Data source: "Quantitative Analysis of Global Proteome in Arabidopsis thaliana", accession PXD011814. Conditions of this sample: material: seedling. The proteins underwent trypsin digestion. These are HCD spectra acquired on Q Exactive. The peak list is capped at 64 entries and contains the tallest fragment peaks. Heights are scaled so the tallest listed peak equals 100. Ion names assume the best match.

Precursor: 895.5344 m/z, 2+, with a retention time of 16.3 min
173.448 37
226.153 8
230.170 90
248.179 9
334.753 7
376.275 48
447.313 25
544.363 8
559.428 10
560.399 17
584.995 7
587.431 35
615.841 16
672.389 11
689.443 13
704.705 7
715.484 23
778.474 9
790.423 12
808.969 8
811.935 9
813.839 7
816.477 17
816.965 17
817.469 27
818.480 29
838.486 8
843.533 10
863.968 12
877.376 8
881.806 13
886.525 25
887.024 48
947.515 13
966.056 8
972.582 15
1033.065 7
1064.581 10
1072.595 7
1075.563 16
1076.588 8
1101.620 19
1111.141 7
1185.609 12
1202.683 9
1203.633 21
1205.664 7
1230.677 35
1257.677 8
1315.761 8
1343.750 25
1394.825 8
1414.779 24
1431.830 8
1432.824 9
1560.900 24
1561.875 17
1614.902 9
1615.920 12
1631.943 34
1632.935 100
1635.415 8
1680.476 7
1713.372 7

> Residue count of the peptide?
Peptide length = 9 residues.

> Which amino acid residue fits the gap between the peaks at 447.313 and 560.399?
Subtraction gives 113.086, which matches the residue mass of leucine or isoleucine (L/I) (113.084).

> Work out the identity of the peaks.
376.275 y1 | 447.313 y2 | 560.399 y3 | 689.443 y4 | 818.480 y5 | 947.515 y6 | 1075.563 y7 | 1203.633 y8 | 587.431 b1 | 715.484 b2 | 843.533 b3 | 972.582 b4 | 1101.620 b5 | 1230.677 b6 | 615.841 b6(2+) | 1343.750 b7 | 672.389 b7(2+) | 1414.779 b8 | 1185.609 y8-H2O | 559.428 a1 | 1315.761 a7 | 886.525 p-H2O(2+) | 887.024 p-NH3(2+) | 230.170 whole tag

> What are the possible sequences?
[TMT6plex]-K[TMT6plex]QQEEELAK[TMT6plex] [99%]

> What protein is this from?
26S proteasome non-ATPase regulatory subunit 3 homolog A (RPN3A, Q9LNU4), residues 470 to 478 (not unique: other genes encoding it, 5).